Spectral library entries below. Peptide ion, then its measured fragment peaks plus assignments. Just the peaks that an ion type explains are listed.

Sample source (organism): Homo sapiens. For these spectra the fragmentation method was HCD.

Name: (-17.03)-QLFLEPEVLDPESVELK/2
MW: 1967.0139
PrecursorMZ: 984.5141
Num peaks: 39
187.106 3 internal SV
197.128 5 a2
199.108 22 internal EP-CO
201.124 3 internal EV-CO
213.086 3 internal DP
215.138 2 internal LE-CO
225.122 3 b2
227.102 68 internal EP
229.117 3 internal EV
233.164 14 internal LF-CO
243.133 20 internal LE
260.197 5 y2
261.158 9 internal LF
296.123 13 internal PES-H2O
314.134 12 internal PES
316.149 9 internal ESV
326.170 37 internal PEV
342.128 3 internal DPE
344.196 11 a3
371.228 14 y3-H2O
372.191 63 b3
389.239 10 y3
390.201 11 internal FLE
413.203 8 internal PESV
439.258 4 internal PEVL
457.282 17 a4
485.275 26 b4
488.306 4 y4
542.248 15 internal PESVE
554.280 26 internal PEVLD
575.341 13 y5
614.320 5 b5
655.327 9 internal PESVEL
677.863 16 y12^2+
801.433 100 y7
916.461 23 y8
1029.543 24 y9
1128.616 14 y10
1354.707 68 y12
How sure: secure

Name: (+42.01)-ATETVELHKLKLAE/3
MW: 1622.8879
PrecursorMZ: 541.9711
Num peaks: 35
110.071 17 Imm-H
114.055 11 b1
157.133 14 internal LA-CO
173.128 32 internal TV-CO
185.128 11 internal LA
197.092 23 b2-H2O
201.123 17 internal TV
203.102 44 internal TE-CO
213.086 15 internal TE-H2O
215.102 16 b2
231.097 31 internal TE
242.185 6 internal KL
251.149 7 internal LH
312.155 7 internal ETV-H2O
314.134 8 internal TET-H2O
326.133 22 b3-H2O
330.164 11 internal ETV
332.144 7 internal TET
419.759 16 y7^2+
427.180 12 b4-H2O
460.274 14 y4
476.302 14 y8^2+
531.819 14 y9-H2O^2+
535.965 20 precursor-H2O^3+
573.360 26 y5
590.356 32 y10^2+
631.874 11 y11-H2O^2+
640.880 100 y11^2+
696.395 22 y12-H2O^2+
701.454 24 y6
705.402 27 y12^2+
755.924 22 y13^2+
838.511 29 y7
951.595 15 y8
1080.644 17 y9
How sure: secure

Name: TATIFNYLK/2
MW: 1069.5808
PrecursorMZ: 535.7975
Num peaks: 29
120.081 16 Imm-F
129.103 14 y1-H2O
130.087 12 y1-NH3
136.076 15 Imm-Y
145.097 100 a2
147.113 21 y1
173.092 58 b2
187.144 37 internal TI-CO
197.129 10 internal TI-H2O
215.139 10 internal TI
250.119 3 internal NY-CO
256.129 17 b3-H2O
260.197 10 y2
262.119 16 internal FN
274.140 12 b3
278.114 4 internal NY
369.214 4 b4-H2O
375.203 6 internal IFN
391.197 5 internal NYL
423.260 11 y3
425.182 18 internal FNY
476.274 5 y8-H2O^2+
520.278 3 y4-NH3
538.267 5 internal IFNY
667.345 3 y5-NH3
684.372 74 y5
797.456 25 y6
898.504 44 y7
969.540 4 y8
How sure: secure

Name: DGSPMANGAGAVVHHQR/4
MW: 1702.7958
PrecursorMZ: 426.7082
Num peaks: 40
110.072 12 Imm-H
129.067 4 internal GA
145.062 5 a2
172.072 5 internal NG
173.057 21 b2
175.120 11 y1
186.088 6 internal AN
201.106 26 internal PM-CO
220.623 4 y3^2+
228.135 14 internal GAV
229.101 22 internal PM
232.094 6 a3
243.110 5 internal ANG
260.088 11 b3
289.153 26 y4^2+
300.139 6 internal PMA
303.178 11 y2
338.687 23 y5^2+
339.130 5 b4-H2O
357.141 4 b4
388.221 24 y6^2+
423.741 18 y7^2+
440.238 54 y3
452.250 100 y8^2+
487.770 12 y9^2+
488.184 6 b5
488.269 13 y9^2+ M+1
516.280 32 y10^2+
559.214 3 b6
564.787 11 y11-NH3^2+
573.299 10 y11^2+
573.803 11 y11^2+ M+1
577.298 69 y4
600.313 13 y12-NH3^2+
608.820 14 y12^2+
665.835 12 y13-NH3^2+
676.366 54 y5
775.433 17 y6
846.479 4 y7
903.494 16 y8
How sure: secure

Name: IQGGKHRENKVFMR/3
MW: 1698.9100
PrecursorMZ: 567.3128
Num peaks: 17
110.072 5 Imm-H
158.094 4 y1-NH3
175.120 40 y1
225.125 10 b2-NH3
242.151 11 b2
271.177 15 a3
453.227 7 y3
486.928 3 y12^3+
529.620 8 y13^3+
540.295 3 y8^2+
552.298 10 y4
608.828 10 y9^2+
701.379 4 y11^2+
721.382 14 y12-NH3^2+
729.895 100 y12^2+
785.417 4 y13-NH3^2+
793.926 20 y13^2+
How sure: secure

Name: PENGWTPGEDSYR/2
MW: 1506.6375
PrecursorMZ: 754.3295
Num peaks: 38
136.076 2 Imm-Y
155.082 1 internal PG
158.093 1 y1-NH3
159.092 7 Imm-W
175.120 8 y1
199.109 21 a2
227.103 19 b2
338.184 3 y2
341.148 11 b3
358.152 4 internal NGW
398.169 7 b4
399.154 3 internal PGED
407.207 2 y3-H2O
412.181 1 y7^2+
425.217 34 y3
459.200 2 internal NGWT
523.221 2 y4-NH3
540.245 13 y4
556.254 19 a5
567.219 3 b5-NH3
584.252 2 b5
667.284 4 b6-H2O
668.268 3 b6-NH3
669.285 2 y5
685.298 3 b6
726.308 9 y6
745.322 1 precursor-H2O^2+
805.349 4 y7-H2O
806.335 5 y7-NH3
823.362 100 y7
906.396 5 y8-H2O
907.388 2 y8-NH3
924.410 38 y8
1110.492 9 y9
1167.511 12 y10
1264.524 3 y11-NH3
1281.558 15 y11
1410.605 2 y12
How sure: secure